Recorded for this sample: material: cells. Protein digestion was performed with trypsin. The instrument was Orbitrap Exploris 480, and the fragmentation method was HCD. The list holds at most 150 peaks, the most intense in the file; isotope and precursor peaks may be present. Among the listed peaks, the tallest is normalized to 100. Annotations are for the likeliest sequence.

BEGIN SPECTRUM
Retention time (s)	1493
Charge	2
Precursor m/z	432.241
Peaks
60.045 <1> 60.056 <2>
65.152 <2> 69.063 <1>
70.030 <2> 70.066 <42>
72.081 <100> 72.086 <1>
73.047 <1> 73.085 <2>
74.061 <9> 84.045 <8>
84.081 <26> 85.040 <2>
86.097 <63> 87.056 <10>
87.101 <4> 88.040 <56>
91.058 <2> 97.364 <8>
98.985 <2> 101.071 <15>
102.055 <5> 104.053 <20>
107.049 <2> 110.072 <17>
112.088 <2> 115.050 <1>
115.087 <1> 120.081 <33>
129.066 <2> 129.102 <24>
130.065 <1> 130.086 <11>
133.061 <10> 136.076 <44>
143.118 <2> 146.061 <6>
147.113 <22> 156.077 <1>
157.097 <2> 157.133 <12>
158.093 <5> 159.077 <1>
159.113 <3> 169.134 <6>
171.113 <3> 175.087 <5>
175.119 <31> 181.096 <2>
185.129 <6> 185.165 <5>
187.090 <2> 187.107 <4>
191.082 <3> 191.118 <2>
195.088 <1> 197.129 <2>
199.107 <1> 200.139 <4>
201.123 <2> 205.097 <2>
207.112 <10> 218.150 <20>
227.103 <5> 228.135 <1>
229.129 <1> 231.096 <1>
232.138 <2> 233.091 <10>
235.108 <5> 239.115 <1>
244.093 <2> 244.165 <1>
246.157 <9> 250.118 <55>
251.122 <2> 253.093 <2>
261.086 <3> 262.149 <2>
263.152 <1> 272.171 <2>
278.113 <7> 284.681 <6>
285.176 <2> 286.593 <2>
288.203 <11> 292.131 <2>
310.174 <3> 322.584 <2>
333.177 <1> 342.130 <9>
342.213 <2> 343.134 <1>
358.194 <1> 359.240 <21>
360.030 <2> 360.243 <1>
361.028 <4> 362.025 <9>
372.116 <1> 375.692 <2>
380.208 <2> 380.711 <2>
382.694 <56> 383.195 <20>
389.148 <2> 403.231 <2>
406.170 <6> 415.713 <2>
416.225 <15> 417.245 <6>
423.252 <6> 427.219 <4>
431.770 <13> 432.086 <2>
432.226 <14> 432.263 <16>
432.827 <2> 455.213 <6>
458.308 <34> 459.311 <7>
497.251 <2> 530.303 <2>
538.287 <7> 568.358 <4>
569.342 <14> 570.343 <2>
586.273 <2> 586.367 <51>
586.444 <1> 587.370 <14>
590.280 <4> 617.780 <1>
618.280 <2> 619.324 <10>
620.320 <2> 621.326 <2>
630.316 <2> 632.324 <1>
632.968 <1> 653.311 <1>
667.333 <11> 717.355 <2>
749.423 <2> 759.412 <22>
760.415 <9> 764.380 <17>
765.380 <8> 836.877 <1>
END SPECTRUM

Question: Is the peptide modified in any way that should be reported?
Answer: None.

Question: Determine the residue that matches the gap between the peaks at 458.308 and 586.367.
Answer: The match is glutamine (Q): gap 128.059, residue mass 128.059.

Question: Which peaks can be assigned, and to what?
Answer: 72.081 [immonium V], 73.085 [immonium V+i], 84.045 [immonium Q-NH3], 86.097 [immonium L/I], 87.056 [a1], 87.101 [immonium L/I+i], 101.071 [immonium Q], 112.088 [immonium R-NH3], 136.076 [immonium Y], 157.133 [int. LA-CO], 158.093 [y1-NH3], 175.119 [y1], 185.129 [int. LA], 200.139 [int. QV-CO], 228.135 [int. QV], 229.129 [y2-NH3], 246.157 [y2], 250.118 [a2], 251.122 [a2+i], 261.086 [b2-NH3], 278.113 [b2], 285.176 [y5-NH3(2+)], 292.131 [int. YQ], 342.213 [y3-NH3], 359.240 [y3], 360.243 [y3+i], 389.148 [b3-NH3], 406.170 [b3], 458.308 [y4], 459.311 [y4+i], 569.342 [y5-NH3], 570.343 [y5-NH3+i], 586.367 [y5], 587.370 [y5+i], 749.423 [y6]

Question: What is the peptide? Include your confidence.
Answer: NYQVLAR (confident, 99%)

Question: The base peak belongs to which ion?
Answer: The peak at m/z 72.081 comes from immonium V, that is, the immonium ion of valine.

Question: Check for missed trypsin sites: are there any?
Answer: No missed sites.

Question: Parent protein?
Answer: DNA polymerase III subunit gamma/tau (dnaX, A1B872), residues 7 to 13.

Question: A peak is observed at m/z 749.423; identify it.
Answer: m/z 749.423 is y6: the last 6 residues (YQVLAR), charge 1+.